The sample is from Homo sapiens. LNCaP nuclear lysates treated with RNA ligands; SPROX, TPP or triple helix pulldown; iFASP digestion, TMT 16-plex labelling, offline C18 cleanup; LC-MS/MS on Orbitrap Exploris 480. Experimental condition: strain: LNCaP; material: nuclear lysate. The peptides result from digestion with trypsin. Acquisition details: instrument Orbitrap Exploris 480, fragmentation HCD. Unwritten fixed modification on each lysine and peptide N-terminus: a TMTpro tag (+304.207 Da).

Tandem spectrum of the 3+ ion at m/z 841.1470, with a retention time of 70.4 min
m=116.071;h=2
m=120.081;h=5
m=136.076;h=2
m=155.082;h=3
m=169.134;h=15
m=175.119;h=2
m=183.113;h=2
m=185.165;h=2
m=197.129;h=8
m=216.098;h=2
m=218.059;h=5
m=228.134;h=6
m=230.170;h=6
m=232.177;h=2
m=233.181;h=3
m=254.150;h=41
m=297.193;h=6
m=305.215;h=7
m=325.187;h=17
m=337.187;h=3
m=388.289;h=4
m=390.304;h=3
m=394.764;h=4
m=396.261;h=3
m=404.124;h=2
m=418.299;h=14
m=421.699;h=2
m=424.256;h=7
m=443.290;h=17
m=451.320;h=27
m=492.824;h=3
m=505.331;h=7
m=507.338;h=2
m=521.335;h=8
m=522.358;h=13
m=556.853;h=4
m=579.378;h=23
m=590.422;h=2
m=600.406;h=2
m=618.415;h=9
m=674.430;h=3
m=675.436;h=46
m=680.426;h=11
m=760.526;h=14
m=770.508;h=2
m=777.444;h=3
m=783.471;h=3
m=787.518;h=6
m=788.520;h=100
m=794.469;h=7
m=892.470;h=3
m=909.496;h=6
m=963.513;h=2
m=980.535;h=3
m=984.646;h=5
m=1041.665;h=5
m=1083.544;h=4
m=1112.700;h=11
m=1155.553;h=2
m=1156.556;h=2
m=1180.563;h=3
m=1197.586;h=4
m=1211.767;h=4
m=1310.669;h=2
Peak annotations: 451.320 is y1; 522.358 is y2; 579.378 is y3; 680.426 is y4; 794.469 is y5; 909.496 is y6; 980.535 is y7; 1083.544 is y8; 1197.586 is y9; 1310.669 is y10; 418.299 is b1; 505.331 is b2; 618.415 is b3; 675.436 is b4; 788.520 is b5; 984.646 is b7; 1041.665 is b8; 1112.700 is b9; 1211.767 is b10; 777.444 is y5-NH3; 892.470 is y6-NH3; 963.513 is y7-NH3; 1180.563 is y9-NH3; 600.406 is b3-H2O; 770.508 is b5-H2O; 390.304 is a1; 590.422 is a3; 760.526 is a5; 169.134 is PV-CO internal; 197.129 is PV internal; 216.098 is NT internal; 218.059 is NC internal; 228.134 is IN internal; 254.150 is PVG internal; 325.187 is PVGA internal; 404.124 is NCAD internal; 424.256 is PVGAV internal; 305.215 is cleaved tag
What it could be:
1. ISLGLPVGAVINCADNTGAK (high)
Elemental formula: C98[13C]14H191N25[15N]4O33S
Calculated monoisotopic mass: 2520.4231 Da
Mass error: -1.6 ppm
Backbone bonds with an ion: 18 of 19
From protein: Large ribosomal subunit protein uL14 (RPL23, P62829)
Position in protein: 16-35
Residues whose order the peaks leave open: P6-V7